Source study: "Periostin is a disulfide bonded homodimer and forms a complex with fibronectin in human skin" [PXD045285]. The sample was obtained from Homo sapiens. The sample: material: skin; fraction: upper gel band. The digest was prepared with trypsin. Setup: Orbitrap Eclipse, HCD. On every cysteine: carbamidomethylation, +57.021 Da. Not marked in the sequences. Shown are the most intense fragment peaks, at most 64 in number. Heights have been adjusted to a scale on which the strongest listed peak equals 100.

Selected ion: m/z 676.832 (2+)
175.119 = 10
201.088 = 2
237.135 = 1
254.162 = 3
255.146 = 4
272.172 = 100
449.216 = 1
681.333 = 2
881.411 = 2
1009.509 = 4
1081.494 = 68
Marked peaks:
y1+	175.119
y2+	272.172
b2+	201.088
b11+	1081.494
y2-H2O+	254.162
y2-NH3+	255.146
Interpretation: AEAEAGSPRPDPR (highly likely, 90%)
Matched intensity: 94%
From protein: Epiplakin (EPPK1, P58107)